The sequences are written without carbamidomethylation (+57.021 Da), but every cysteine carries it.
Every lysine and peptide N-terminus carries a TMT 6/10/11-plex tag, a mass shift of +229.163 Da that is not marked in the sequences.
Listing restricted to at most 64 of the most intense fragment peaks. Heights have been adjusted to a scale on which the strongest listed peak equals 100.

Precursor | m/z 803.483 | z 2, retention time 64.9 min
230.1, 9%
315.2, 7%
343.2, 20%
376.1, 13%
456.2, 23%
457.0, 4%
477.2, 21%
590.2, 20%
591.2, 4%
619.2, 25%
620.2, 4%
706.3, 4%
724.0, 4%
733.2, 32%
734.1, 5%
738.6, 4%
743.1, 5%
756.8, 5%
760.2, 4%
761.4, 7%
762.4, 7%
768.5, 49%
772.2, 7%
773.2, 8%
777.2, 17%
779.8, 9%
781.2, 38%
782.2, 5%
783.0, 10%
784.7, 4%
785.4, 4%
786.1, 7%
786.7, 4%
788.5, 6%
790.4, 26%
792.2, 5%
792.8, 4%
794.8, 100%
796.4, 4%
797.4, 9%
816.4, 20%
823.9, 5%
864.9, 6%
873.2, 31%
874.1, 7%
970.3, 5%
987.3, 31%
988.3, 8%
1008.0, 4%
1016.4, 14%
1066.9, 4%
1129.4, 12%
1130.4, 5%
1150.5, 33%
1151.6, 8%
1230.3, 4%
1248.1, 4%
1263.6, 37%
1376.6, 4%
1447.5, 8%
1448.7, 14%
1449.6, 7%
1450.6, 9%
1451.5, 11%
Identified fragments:
| m/z | ion |
|---|---|
| 376.1 | y1 |
| 477.2 | y2 |
| 590.2 | y3 |
| 816.4 | y5 |
| 873.2 | y6 |
| 987.3 | y7 |
| 1150.5 | y8 |
| 1263.6 | y9 |
| 343.2 | b1 |
| 456.2 | b2 |
| 619.2 | b3 |
| 733.2 | b4 |
| 790.4 | b5 |
| 1016.4 | b7 |
| 1129.4 | b8 |
| 1230.3 | b9 |
| 970.3 | y7-NH3 |
| 772.2 | b5-H2O |
| 773.2 | b5-NH3 |
| 315.2 | a1 |
| 762.4 | a5 |
| 620.2 | b3+i |
| 734.1 | b4+i |
| 874.1 | y6+i |
| 988.3 | y7+i |
| 1130.4 | b8+i |
| 1151.6 | y8+i |
What it could be: {"ILYNGPEITK": "99%"}
Modified residues: only the fixed ones; Monoisotopic mass: 1604.9543 Da; Observed mass: 1604.951 Da; Order not shown by the fragments: P6-E7

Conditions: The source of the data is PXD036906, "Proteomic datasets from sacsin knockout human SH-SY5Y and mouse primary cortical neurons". The sample was obtained from Mus musculus. Proteolysis: trypsin. Fragment ions were generated by CID. Fragment m/z values are accurate only to about 0.5.